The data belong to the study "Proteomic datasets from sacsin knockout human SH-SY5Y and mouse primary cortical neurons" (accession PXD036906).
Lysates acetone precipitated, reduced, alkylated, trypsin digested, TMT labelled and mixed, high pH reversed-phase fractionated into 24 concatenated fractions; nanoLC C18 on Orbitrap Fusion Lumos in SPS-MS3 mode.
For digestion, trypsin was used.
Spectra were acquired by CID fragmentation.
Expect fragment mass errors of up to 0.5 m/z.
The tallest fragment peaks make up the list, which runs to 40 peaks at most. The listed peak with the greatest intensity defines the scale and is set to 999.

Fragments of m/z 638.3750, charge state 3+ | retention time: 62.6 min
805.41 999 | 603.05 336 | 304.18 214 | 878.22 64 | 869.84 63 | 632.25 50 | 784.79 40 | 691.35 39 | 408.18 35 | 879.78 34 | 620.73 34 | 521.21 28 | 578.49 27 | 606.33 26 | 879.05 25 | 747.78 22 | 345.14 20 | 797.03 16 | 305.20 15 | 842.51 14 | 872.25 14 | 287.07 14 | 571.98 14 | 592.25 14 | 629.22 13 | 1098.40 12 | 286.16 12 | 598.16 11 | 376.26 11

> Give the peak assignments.
y2 = 304.18; y11^2 = 784.79; b3^2 = 408.18; b5^2 = 521.21; b6^2 = 578.49; b8^2 = 691.35; b9^2 = 747.78; b10^2 = 805.41; b11^2 = 869.84

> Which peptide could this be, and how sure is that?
{"[TMT6plex]-DLK[TMT6plex]PENLLLDER": "98%"}

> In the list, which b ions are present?
b3, b5, b6, b8, b9, b10 and b11.